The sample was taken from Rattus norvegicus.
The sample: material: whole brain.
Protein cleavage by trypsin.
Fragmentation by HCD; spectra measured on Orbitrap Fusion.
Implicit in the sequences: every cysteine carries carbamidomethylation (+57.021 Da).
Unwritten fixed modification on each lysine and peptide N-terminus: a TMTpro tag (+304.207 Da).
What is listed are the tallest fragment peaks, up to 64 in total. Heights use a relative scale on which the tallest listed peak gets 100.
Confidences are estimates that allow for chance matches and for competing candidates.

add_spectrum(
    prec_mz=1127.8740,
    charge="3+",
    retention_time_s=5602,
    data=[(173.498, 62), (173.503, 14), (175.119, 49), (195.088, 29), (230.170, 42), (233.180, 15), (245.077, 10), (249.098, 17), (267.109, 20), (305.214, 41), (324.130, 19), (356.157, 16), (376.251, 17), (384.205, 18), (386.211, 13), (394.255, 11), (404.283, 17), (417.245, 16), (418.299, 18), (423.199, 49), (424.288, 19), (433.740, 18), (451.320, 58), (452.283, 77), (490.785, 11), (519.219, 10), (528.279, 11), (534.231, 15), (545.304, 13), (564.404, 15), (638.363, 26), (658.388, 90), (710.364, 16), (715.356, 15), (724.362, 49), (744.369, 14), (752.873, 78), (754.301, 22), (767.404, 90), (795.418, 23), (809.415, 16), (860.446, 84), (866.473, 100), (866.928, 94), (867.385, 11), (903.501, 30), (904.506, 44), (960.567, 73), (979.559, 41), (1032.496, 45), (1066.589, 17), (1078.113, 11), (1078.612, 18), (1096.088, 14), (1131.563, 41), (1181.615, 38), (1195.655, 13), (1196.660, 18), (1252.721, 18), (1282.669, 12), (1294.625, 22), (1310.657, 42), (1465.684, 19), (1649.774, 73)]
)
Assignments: 175.12 (y1), 417.25 (y3), 545.30 (y4), 658.39 (y5), 860.45 (y7), 1032.50 (y9), 1131.56 (y10), 1294.63 (y11), 1465.68 (y13), 1649.77 (y15), 452.28 (b1), 638.36 (b2), 767.40 (b3), 866.47 (b4), 979.56 (b5), 1066.59 (b6), 1181.62 (b7), 1310.66 (b8), 724.36 (b9 2+), 752.87 (b10 2+), 809.42 (b11 2+), 866.93 (b12 2+), 528.28 (y4-NH3), 715.36 (b9-H2O 2+), 424.29 (a1), 1282.67 (a8), 195.09 (int HG), 245.08 (int DE), 249.10 (int EH-H2O), 267.11 (int EH), 324.13 (int EHG), 356.16 (int PSGN), 423.20 (int HGID), 519.22 (int PSGNY), 305.21 (cleaved tag)
Best candidate: FWEVISDEHGIDPSGNYVGDSDLQLER, probability 99%
Molecular formula: C143[13C]7H222N36[15N]2O51; Precursor mass error: -3.5 ppm; Cleavages seen: 21 of 26; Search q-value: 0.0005; Source protein: Tubulin beta-3 chain (Tubb3, Q4QRB4); Species: Rattus norvegicus; Measured neutral mass: 3380.600 Da; Order not shown by the fragments: P13-S14, G15-N16, G19-D20, S21-D22, L25-E26